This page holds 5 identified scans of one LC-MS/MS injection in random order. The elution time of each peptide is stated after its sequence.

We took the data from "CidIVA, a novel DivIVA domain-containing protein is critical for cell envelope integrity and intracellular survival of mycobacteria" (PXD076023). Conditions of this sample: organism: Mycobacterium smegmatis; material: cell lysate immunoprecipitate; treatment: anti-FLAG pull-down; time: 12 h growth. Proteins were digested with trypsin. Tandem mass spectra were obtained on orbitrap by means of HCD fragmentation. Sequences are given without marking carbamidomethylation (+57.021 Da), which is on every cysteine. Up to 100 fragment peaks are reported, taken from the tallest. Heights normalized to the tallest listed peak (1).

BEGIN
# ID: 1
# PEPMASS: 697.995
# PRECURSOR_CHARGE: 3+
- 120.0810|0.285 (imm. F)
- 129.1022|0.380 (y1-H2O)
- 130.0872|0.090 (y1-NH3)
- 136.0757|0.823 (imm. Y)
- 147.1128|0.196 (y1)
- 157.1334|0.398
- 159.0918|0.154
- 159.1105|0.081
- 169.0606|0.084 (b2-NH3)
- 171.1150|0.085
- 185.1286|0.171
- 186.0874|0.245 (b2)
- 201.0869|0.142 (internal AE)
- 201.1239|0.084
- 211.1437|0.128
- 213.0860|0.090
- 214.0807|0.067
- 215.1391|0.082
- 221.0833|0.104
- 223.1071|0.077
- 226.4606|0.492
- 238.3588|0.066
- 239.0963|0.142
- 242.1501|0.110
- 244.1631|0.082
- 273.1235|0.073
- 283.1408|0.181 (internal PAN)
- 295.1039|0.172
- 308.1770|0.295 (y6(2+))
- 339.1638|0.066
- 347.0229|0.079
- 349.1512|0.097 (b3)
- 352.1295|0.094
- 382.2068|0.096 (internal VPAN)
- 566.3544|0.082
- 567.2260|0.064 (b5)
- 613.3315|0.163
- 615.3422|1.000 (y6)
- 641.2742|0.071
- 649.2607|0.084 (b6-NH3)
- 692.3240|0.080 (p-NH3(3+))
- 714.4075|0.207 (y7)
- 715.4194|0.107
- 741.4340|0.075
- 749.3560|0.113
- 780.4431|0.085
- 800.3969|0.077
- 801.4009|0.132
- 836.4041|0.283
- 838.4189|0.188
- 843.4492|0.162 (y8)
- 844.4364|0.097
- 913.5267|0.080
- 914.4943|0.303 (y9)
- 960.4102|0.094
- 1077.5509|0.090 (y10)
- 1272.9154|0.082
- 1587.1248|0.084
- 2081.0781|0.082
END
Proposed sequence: ANYSMVFDSYAEVPANVSK
ID confidence: near certain
RT (min): 44.8

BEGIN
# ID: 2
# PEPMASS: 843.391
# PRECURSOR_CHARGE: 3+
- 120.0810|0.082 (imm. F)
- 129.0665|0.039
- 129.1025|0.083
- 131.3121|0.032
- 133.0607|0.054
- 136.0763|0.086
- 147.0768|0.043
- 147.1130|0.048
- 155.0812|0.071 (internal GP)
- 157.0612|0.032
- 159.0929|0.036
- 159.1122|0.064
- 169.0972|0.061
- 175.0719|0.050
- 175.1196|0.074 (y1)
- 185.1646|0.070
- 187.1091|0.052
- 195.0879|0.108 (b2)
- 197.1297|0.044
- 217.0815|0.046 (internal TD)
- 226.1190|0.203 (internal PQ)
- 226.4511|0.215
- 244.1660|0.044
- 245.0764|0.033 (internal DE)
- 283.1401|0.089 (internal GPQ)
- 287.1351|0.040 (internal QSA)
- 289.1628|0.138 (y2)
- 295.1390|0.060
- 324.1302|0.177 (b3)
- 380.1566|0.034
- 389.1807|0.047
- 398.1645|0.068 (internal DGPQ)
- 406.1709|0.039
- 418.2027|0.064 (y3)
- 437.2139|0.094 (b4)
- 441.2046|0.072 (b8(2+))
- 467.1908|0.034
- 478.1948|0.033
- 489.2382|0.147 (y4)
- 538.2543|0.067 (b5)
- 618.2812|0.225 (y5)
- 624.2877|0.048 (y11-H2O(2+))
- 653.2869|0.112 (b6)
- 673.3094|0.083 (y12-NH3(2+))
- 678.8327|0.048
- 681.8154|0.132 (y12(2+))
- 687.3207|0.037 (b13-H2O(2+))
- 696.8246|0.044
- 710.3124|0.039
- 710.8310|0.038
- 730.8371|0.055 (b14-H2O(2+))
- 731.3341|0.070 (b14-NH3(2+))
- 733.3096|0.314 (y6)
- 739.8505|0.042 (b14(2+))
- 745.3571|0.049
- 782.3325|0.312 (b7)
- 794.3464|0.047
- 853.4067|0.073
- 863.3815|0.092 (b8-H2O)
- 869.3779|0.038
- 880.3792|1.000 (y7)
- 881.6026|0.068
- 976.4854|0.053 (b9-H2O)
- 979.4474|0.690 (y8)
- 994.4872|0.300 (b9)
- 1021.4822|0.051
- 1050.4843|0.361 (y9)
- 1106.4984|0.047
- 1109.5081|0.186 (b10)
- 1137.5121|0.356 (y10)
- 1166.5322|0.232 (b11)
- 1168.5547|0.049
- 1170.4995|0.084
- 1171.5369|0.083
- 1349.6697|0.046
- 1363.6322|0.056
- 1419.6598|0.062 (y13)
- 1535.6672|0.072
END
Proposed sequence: GHEITDEVIDGPQSAVFDEAENR
ID confidence: near certain
RT (min): 41.1

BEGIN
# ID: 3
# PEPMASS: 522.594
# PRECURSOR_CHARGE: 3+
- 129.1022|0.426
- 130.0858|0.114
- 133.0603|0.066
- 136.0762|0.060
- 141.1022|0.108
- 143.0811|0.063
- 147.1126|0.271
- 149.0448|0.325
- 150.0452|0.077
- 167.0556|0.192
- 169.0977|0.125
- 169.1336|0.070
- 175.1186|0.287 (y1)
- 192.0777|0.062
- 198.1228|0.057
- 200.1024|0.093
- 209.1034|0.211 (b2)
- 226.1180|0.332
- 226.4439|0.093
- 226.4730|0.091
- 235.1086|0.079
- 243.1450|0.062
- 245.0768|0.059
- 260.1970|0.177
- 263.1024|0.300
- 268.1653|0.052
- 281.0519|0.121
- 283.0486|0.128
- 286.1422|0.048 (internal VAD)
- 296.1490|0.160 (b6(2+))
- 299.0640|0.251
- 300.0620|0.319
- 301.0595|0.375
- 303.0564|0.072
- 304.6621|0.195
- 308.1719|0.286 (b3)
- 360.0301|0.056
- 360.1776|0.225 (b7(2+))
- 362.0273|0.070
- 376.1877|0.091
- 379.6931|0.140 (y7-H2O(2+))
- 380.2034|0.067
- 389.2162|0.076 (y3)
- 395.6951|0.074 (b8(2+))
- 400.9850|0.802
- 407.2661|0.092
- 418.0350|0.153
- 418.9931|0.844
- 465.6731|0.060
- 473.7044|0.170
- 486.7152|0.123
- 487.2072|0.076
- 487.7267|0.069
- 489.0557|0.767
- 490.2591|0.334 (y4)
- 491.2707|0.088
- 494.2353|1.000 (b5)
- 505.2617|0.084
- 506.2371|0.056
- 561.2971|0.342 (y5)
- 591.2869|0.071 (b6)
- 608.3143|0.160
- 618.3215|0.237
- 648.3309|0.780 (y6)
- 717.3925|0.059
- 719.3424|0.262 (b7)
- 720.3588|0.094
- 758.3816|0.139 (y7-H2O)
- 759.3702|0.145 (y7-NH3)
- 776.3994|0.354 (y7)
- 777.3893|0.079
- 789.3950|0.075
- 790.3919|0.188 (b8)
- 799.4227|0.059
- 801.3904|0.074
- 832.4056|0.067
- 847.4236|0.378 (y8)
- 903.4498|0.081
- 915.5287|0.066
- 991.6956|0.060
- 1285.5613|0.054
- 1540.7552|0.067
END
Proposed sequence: AHVADPQAQSATVDR
ID confidence: near certain
RT (min): 10.9

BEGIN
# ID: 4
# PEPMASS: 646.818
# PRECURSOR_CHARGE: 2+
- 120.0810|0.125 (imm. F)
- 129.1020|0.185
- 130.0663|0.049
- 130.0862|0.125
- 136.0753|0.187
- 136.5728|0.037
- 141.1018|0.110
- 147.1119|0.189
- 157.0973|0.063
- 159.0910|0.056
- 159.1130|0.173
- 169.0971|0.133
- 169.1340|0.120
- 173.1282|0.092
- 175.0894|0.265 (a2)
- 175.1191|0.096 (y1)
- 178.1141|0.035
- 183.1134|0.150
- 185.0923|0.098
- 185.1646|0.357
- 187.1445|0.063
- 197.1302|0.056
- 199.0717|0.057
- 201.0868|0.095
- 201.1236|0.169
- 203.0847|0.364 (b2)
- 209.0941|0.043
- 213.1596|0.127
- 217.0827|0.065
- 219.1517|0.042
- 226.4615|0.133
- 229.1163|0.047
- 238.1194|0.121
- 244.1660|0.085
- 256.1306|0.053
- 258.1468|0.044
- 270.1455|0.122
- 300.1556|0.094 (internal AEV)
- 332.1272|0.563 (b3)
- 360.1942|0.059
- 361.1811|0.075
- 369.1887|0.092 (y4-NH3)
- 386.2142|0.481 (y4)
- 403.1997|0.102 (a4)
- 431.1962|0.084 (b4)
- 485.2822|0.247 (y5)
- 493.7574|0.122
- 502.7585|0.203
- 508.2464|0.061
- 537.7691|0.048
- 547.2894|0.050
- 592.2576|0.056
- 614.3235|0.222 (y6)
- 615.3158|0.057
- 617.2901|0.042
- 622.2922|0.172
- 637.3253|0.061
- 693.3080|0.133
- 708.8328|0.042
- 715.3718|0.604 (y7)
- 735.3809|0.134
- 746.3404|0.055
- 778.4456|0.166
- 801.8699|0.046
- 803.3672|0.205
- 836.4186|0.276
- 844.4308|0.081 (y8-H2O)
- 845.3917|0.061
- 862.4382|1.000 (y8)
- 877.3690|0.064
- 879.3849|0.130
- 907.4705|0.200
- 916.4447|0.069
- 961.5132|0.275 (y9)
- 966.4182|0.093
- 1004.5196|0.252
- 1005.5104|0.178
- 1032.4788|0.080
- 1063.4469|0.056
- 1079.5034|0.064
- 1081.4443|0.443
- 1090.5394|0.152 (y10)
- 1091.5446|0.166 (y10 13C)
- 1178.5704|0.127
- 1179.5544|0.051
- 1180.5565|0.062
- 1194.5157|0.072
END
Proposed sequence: MAEVFTEVPGGR
ID confidence: near certain
RT (min): 33.1

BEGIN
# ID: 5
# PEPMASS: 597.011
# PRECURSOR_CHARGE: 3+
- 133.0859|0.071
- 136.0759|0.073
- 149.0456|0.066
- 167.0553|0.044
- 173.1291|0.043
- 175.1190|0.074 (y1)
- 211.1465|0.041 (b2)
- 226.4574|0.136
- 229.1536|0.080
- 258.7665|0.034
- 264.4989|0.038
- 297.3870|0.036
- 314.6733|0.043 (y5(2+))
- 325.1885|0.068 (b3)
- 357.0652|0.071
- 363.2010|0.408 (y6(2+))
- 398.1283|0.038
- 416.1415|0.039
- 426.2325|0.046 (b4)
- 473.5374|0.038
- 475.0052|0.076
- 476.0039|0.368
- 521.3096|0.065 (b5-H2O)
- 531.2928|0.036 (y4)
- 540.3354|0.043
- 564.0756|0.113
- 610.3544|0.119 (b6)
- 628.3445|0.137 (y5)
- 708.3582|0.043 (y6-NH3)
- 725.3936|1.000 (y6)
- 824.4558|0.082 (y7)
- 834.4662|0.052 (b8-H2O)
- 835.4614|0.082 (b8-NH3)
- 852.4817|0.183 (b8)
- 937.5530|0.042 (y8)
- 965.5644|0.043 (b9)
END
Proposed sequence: PLNTIALELVPPNIER
ID confidence: near certain
RT (min): 52.0